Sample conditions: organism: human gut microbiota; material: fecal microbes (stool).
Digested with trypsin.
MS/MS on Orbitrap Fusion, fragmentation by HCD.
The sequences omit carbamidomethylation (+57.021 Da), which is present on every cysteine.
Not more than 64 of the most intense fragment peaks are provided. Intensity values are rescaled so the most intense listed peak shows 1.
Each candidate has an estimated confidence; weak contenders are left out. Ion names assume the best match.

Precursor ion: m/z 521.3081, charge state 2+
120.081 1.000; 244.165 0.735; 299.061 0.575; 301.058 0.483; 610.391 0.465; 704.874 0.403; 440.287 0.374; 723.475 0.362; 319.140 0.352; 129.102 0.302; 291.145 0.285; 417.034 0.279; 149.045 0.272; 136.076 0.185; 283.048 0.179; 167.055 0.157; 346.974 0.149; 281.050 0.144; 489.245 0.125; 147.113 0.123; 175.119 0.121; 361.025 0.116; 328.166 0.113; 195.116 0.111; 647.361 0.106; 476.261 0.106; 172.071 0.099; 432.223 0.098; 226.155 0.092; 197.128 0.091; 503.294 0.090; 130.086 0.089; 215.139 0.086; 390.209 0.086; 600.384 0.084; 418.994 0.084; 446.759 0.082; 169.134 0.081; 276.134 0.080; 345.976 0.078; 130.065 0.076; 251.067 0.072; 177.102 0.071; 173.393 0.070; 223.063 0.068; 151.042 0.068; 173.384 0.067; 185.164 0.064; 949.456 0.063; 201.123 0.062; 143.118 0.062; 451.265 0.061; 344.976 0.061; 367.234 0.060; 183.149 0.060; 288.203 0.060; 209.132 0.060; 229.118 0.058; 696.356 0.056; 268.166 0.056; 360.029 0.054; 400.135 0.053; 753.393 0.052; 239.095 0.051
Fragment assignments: 120.081 [Imm-F]; 129.102 [y1-H2O]; 130.086 [y1-NH3]; 147.113 [y1]; 172.071 [b2]; 226.155 [y2-H2O]; 244.165 [y2]; 268.166 [GIP internal]; 291.145 [a3]; 319.140 [b3]; 367.234 [GIPV internal]; 432.223 [b4]; 440.287 [y4]; 489.245 [b5]; 610.391 [y6]; 723.475 [y7]
Leading candidate: [Carbamyl]-AGFLGIPVPK [fairly high]
PTMs: carbamylation on the N-terminus
Precursor error: -0.2 ppm
Stretches of unproven order: A1-G2, P7-V8